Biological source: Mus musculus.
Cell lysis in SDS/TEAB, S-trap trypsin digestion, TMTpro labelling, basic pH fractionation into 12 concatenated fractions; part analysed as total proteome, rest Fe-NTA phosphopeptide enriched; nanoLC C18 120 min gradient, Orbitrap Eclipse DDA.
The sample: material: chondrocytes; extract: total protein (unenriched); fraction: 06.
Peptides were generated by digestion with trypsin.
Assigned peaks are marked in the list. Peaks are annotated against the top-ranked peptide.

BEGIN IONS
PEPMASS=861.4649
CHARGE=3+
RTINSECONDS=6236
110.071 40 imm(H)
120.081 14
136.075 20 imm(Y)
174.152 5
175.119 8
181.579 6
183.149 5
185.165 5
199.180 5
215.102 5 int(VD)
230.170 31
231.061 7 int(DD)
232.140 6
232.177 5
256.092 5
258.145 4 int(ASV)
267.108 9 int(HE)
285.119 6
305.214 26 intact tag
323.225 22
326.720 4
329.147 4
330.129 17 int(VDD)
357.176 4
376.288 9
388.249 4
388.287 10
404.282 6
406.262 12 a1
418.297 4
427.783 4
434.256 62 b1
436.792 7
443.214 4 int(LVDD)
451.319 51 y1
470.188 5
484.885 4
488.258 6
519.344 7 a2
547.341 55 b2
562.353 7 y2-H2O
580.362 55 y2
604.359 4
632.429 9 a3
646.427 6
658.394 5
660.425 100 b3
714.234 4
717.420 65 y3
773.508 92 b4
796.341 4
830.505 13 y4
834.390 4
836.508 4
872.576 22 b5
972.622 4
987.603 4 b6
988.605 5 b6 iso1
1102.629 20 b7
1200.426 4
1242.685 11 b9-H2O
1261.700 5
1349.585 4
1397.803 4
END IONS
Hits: {"[+304.2071]-EIILVDDASVDDYLHEK[+304.2071]": "99%"}
Chemical formula: C103[13C]14H186N22[15N]4O38
Calculated mass: 2581.3772 Da
Matched intensity: 74%
Bond coverage: 11 of 16
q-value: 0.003
Protein: Polypeptide N-acetylgalactosaminyltransferase 3 (Galnt3, P70419)
Protein positions: 219-235
Protein's organism: Mus musculus
Measured neutral mass: 2581.373 Da